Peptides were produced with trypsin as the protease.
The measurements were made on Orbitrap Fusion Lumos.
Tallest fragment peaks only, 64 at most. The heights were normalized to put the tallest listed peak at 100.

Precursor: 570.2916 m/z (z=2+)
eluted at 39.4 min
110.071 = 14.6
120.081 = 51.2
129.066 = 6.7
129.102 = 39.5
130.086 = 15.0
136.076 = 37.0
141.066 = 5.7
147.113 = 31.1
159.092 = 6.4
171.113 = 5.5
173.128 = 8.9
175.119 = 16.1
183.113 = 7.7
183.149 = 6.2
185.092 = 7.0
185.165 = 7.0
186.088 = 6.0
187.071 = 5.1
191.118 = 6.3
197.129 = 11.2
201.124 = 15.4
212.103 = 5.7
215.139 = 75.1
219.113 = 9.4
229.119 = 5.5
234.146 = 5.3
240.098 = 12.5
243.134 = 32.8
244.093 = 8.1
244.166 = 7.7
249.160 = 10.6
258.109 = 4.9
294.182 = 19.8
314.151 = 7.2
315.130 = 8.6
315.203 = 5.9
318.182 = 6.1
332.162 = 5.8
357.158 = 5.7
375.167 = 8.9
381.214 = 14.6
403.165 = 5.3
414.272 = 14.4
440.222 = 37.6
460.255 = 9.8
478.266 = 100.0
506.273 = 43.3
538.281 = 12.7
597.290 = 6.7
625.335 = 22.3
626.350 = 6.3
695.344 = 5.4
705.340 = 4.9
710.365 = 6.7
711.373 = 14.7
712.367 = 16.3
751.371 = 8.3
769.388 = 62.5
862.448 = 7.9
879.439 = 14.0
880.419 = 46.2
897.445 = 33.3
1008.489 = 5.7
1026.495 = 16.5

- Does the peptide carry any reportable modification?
  None.

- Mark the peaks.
  147.113 -> y1, 294.182 -> y2, 381.214 -> y3, 478.266 -> y4, 625.335 -> y5, 712.367 -> y6, 769.388 -> y7, 897.445 -> y8, 1026.495 -> y9, 243.134 -> b2, 129.102 -> y1-H2O, 130.086 -> y1-NH3, 460.255 -> y4-H2O, 695.344 -> y6-NH3, 751.371 -> y7-H2O, 879.439 -> y8-H2O, 880.419 -> y8-NH3, 440.222 -> y8-H2O++, 215.139 -> a2, 185.092 -> internal-PS, 186.088 -> internal-QG, 240.098 -> internal-EQ-H2O, 258.109 -> internal-EQ, 314.151 -> internal-SFP-H2O, 315.130 -> internal-EQG, 332.162 -> internal-SFP, 120.081 -> immonium F

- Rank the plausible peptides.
  LEQGSFPSFK
Estimated probability: 99%